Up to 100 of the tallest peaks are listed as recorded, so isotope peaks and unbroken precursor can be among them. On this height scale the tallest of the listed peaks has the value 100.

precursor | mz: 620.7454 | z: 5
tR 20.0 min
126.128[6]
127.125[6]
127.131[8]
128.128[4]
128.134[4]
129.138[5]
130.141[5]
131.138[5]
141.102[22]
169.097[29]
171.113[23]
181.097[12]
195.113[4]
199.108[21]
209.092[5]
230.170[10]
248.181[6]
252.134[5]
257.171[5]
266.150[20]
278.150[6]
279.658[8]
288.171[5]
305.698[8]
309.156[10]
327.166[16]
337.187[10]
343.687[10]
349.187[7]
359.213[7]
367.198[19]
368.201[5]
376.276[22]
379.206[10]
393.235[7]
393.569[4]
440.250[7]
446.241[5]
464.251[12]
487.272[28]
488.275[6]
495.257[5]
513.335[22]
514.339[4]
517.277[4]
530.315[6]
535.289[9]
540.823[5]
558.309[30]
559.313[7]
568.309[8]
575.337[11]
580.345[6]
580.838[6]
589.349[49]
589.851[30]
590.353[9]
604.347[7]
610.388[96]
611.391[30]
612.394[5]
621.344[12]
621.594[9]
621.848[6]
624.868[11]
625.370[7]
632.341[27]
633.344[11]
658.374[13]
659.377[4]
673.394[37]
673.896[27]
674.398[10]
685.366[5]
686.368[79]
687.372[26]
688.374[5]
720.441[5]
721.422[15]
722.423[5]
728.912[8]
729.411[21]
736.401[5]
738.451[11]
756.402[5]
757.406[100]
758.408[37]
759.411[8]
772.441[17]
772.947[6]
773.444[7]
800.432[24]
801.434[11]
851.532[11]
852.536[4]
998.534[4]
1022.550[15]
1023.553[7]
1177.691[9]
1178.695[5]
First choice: [TMT6plex]-EQAQAPPAPTPAPAPTPAPTQIQPHK[TMT6plex]
Assignment confidence: 0.99
Chemical formula: C134[13C]8H225N35[15N]2O40
Theoretical neutral mass: 3098.6919 Da
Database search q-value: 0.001
Source protein: Uncharacterized protein (CTHT_0039320, G0S3Y5)
Location: 667-692
Measured neutral mass: 3098.691 Da
Residues the ladder does not order: P6-A8, P9-A14, P15-T16, T20-Q21
Peak identities:
* 126.128 = tag reporter
* 127.125 = tag reporter
* 127.131 = tag reporter
* 128.128 = tag reporter
* 128.134 = tag reporter
* 129.138 = tag reporter
* 130.141 = tag reporter
* 131.138 = tag reporter
* 141.102 = internal-AP-28
* 169.097 = internal-AP
* 171.113 = internal-PT-28
* 181.097 = internal-PT-18
* 195.113 = internal-PP
* 199.108 = internal-PT
* 230.170 = whole tag
* 257.171 = y2^2
* 266.150 = internal-APP
* 305.698 = y3^2
* 309.156 = internal-PTQ-18
* 327.166 = internal-PTQ
* 337.187 = internal-APPA
* 359.213 = b1
* 367.198 = internal-PAPT
* 368.201 = internal-PAPT M+1
* 376.276 = y1
* 393.235 = y8^3
* 393.569 = y8^3 M+1
* 440.250 = internal-PTQI
* 464.251 = internal-PPAPT
* 487.272 = b2
* 488.275 = b2 M+1
* 495.257 = internal-PAPTQ
* 513.335 = y2
* 514.339 = y2 M+1
* 530.315 = a3
* 535.289 = internal-PAPTPA
* 540.823 = y7^2
* 558.309 = b3
* 559.313 = b3 M+1
* 568.309 = internal-PTQIQ
* 580.345 = y8-18^2
* 580.838 = y8-17^2
* 589.349 = y8^2
* 589.851 = y8^2 M+1
* 590.353 = y8^2 M+2
* 610.388 = y3
* 611.391 = y3 M+1
* 612.394 = y3 M+2
* 624.868 = y9^2
* 625.370 = y9^2 M+1
* 658.374 = a4
* 659.377 = a4 M+1
* 673.394 = y10^2
* 673.896 = y10^2 M+1
* 674.398 = y10^2 M+2
* 686.368 = b4
* 687.372 = b4 M+1
* 688.374 = b4 M+2
* 720.441 = y4-18
* 721.422 = y4-17
* 722.423 = y4-17 M+1
* 729.411 = a5
* 738.451 = y4
* 757.406 = b5
* 758.408 = b5 M+1
* 759.411 = b5 M+2
* 772.441 = y12^2
* 772.947 = y12^2 M+1
* 773.444 = y12^2 M+2
* 851.532 = y5
* 852.536 = y5 M+1
* 1022.550 = b8
* 1023.553 = b8 M+1
* 1177.691 = y8
* 1178.695 = y8 M+1

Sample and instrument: organism=Thermochaetoides thermophila. The proteins were cleaved with trypsin. Fragmentation by HCD; spectra measured on Q Exactive Plus.